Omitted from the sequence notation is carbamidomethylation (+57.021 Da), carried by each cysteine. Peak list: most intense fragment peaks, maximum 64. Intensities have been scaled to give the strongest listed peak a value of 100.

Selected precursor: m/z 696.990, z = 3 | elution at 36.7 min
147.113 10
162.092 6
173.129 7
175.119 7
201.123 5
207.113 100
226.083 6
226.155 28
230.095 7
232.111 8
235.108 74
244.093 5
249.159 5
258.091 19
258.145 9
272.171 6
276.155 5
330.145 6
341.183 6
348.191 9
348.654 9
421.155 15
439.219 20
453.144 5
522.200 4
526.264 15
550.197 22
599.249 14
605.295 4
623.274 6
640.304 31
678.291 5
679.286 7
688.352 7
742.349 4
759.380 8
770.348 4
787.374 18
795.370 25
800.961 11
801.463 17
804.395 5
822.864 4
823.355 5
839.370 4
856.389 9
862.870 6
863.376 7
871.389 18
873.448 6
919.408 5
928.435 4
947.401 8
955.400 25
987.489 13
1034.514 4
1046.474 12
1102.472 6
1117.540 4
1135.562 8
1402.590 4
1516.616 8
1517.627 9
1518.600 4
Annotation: 147.113 is y1, 276.155 is y2, 439.219 is y3, 599.249 is y4, 348.654 is y5 2+, 795.370 is y6, 955.400 is y7, 1102.472 is y8, 1516.616 is y12, 822.864 is y13 2+, 871.389 is y14 2+, 235.108 is b2, 348.191 is b3, 873.448 is b8, 987.489 is b9, 258.145 is y2-H2O, 678.291 is y5-H2O, 862.870 is y14-NH3 2+, 919.408 is y15-NH3 2+, 1117.540 is b10-NH3, 207.113 is a2, 226.155 is PK internal, 230.095 is PC-CO internal, 258.091 is PC internal, 341.183 is PKD internal, 421.155 is PCY internal, 453.144 is CYE internal, 526.264 is PKDGQ internal, 550.197 is PCYE internal, 640.304 is PKDGQN internal, 863.376 is y14-NH3 2+ M+1, 1517.627 is y12 M+1
Top hit: SFIPKDGQNFCVPCYEK
Confidence: very strong, 99%
Chemical formula: C93H137N23O28S2
Bonds covered: 13 of 16
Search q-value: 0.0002
Observed mass: 2087.948 Da
Order not shown by the fragments: S1-F2, D6-Q8

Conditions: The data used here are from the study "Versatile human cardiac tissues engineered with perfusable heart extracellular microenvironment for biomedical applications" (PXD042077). The sample analysed here came from Sus scrofa domesticus. Sample conditions: material: decellularized heart extracellular matrix hydrogel. The digesting enzyme was trypsin. Instrument: Q Exactive HF (fragmentation by HCD).